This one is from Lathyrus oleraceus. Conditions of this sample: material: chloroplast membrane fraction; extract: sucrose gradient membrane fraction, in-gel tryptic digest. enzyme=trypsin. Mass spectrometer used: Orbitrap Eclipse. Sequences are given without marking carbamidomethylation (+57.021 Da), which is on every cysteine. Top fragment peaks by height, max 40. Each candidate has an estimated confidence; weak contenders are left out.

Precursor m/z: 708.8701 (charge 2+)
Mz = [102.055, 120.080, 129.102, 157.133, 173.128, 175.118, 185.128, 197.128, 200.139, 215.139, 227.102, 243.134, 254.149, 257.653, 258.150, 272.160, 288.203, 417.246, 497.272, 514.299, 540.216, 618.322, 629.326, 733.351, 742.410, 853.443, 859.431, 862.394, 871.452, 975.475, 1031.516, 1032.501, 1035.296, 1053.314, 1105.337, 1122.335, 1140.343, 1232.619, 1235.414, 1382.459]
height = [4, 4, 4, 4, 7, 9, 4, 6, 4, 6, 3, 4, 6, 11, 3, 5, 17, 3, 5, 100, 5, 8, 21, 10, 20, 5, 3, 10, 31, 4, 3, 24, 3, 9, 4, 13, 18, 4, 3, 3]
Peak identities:
102.055 immonium E
157.133 a2
175.118 y1
185.128 b2
254.149 b3-H2O
272.160 b3
618.322 y5
733.351 y6
862.394 y7
975.475 y8
1032.501 y9
1232.619 y11
Interpretation: LASIGLEN(deam)TEVNR, 0.95
Chemical formula: C59H101N17O23
Calculated monoisotopic mass: 1415.7256 Da
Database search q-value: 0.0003
Order taken from the database: L1-A2, T9-N12